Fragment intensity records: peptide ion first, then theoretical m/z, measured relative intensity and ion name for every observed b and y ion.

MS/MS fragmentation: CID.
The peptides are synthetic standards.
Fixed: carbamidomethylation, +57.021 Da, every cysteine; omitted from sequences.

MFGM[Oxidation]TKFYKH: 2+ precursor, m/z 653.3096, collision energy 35
279.116 4 b2
284.172 2 y2
336.138 2 b3
447.235 4 y3
483.173 5 b4
514.255 15 y8^2+
575.775 6 b9^2+
584.221 21 b5
587.789 6 y9^2+
594.303 7 y4
712.316 6 b6
722.398 4 y5
823.446 6 y6
859.384 10 b7
1022.447 22 b8
1027.503 10 y8
1150.542 100 b9
1174.571 1 y9

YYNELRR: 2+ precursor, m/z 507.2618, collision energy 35
175.119 53 y1
287.177 11 y4^2+
327.134 31 b2
331.220 6 y2
344.198 41 y5^2+
425.730 44 y6^2+
441.177 12 b3
444.304 53 y3
570.219 14 b4
573.347 11 y4
683.304 3 b5
687.390 28 y5
839.405 100 b6
850.453 3 y6

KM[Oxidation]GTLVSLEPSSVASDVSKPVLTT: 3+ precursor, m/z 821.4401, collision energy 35
329.710 1 y6^2+
334.197 3 y3
373.226 1 y7^2+
423.741 1 b8^2+
480.274 1 y9^2+
488.263 8 b9^2+
530.318 20 y5
536.789 2 b10^2+
547.291 3 b5
580.305 1 b11^2+
608.843 4 y12^2+
623.821 6 b12^2+
646.359 11 b6
652.359 2 y13^2+
658.413 16 y6
673.355 21 b13^2+
695.875 5 y14^2+
708.874 12 b14^2+
733.391 7 b7
744.401 27 y15^2+
745.445 35 y7
752.390 14 b15^2+
808.923 83 y16^2+
809.903 100 b16^2+
844.514 7 y8
846.475 7 b8
859.438 22 b17^2+
865.465 2 y17^2+
902.953 13 b18^2+
908.981 10 y18^2+
958.515 13 y19^2+
959.541 12 y9
967.001 66 b19^2+
975.518 23 b9
1015.057 5 y20^2+
1015.527 4 b20^2+
1046.573 17 y10
1065.581 45 y21^2+
1072.571 5 b10
1094.091 3 y22^2+
1117.610 18 y11
1121.604 95 b22^2+
1159.603 4 b11
1167.609 14 y23^2+
1172.127 14 b23^2+
1216.678 3 y12
1246.635 2 b12
1345.703 3 b13
1487.795 1 y15

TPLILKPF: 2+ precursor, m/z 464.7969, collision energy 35
199.108 29 b2
263.139 59 y2
312.192 38 b3
333.731 1 b6^2+
365.747 21 y6^2+
382.257 8 b7^2+
391.234 24 y3
414.273 100 y7^2+
425.276 37 b4
504.318 85 y4
538.360 18 b5
617.402 50 y5
666.455 19 b6
730.486 46 y6
827.539 2 y7

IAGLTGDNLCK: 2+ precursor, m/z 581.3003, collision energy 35
185.128 8 b2
242.150 19 b3
307.143 7 y2
325.152 5 y5^2+
355.234 14 b4
404.187 3 y7^2+
420.228 3 y3
456.282 9 b5
489.240 10 y9^2+
513.303 2 b6
524.758 12 y10^2+
534.270 6 y4
628.330 3 b7
649.297 7 y5
706.319 53 y6
742.373 1 b8
807.367 100 y7
855.457 5 b9
920.451 6 y8
977.472 52 y9
1015.488 7 b10
1048.509 7 y10

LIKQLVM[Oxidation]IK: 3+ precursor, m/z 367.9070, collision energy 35
227.175 9 b2
242.168 2 b4^2+
253.654 3 y4^2+
260.197 1 y2
298.710 3 b5^2+
310.196 2 y5^2+
348.244 2 b6^2+
407.232 18 y3
421.762 6 b7^2+
438.273 100 y7^2+
483.329 3 b4
494.815 35 y8^2+
506.301 13 y4
596.413 4 b5
619.385 3 y5
747.443 4 y6

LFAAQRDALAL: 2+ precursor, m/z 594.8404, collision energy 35
203.139 9 y2
261.160 5 b2
316.223 2 y3
332.197 3 b3
403.234 3 b4
429.246 2 y8^2+
437.233 5 b8^2+
464.764 7 y9^2+
493.775 35 b9^2+
502.287 2 y5
529.293 100 b10^2+
531.293 12 b5
538.298 8 y10^2+
658.388 5 y6
687.394 4 b6
786.447 6 y7
802.421 3 b7
857.484 6 y8
873.458 14 b8
928.521 17 y9
986.542 38 b9
1057.579 8 b10

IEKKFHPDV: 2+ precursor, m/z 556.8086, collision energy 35
233.113 3 y2
243.134 12 b2
330.166 72 y3
371.229 3 b3
392.229 3 b6^2+
435.745 93 y7^2+
440.756 12 b7^2+
467.225 9 y4
498.269 68 b8^2+
499.324 32 b4
500.267 18 y8^2+
614.293 18 y5
646.392 10 b5
742.388 30 y6
783.451 100 b6
870.483 41 y7
999.526 4 y8

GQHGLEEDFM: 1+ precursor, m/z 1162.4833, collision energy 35
380.168 2 b4
493.252 8 b5
622.294 15 b6
751.337 22 b7
840.344 4 y7
866.364 53 b8
977.403 72 y8
1013.432 100 b9

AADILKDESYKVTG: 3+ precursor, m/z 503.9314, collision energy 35
258.108 9 b3
284.160 2 y5^2+
327.676 2 y6^2+
371.193 6 b4
404.250 3 y4
428.724 6 b8^2+
449.711 3 y8^2+
472.240 3 b9^2+
484.277 9 b5
513.759 6 y9^2+
567.314 7 y5
570.301 33 y10^2+
617.819 3 b11^2+
626.843 27 y11^2+
654.346 6 y6
667.354 4 b12^2+
684.356 100 y12^2+
717.877 17 b13^2+
719.875 7 y13^2+
727.398 1 b7
856.441 2 b8

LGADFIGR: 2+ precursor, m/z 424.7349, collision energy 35
171.113 49 b2
175.119 9 y1
232.140 44 y2
242.150 22 b3
246.650 3 y4^2+
339.682 8 y6^2+
345.224 50 y3
357.177 47 b4
368.193 4 y7^2+
492.293 66 y4
504.245 24 b5
607.320 64 y5
617.329 18 b6
674.351 3 b7
678.357 100 y6
735.378 85 y7

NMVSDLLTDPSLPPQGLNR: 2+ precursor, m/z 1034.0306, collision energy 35
459.267 2 y4
660.302 2 b6
684.379 2 y6
773.386 6 b7
781.432 100 y7
874.434 4 b8
894.516 3 y8
911.489 1 y17^2+
981.548 2 y9
989.461 21 b9
1078.600 39 y10
1173.546 3 b11
1193.627 11 y11
1286.630 46 b12
1294.675 10 y12
1407.759 3 y13
1778.899 1 b17

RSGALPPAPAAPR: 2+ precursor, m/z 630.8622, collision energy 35
244.140 5 b2
272.172 7 y2
291.672 5 y6^2+
301.162 5 b3
340.198 5 y7^2+
372.199 7 b4
388.724 9 y8^2+
424.243 9 b9^2+
459.761 7 b10^2+
480.785 5 y10^2+
485.283 27 b5
495.280 7 b11^2+
509.296 100 y11^2+
511.299 11 y5
543.806 7 b12^2+
552.812 9 y12^2+
582.336 14 y6
679.389 9 y7
750.426 52 b8
776.441 52 y8
847.478 2 b9
889.525 14 y9
918.516 9 b10
960.562 7 y10
989.553 32 b11
1017.584 11 y11
1086.605 9 b12
1104.616 23 y12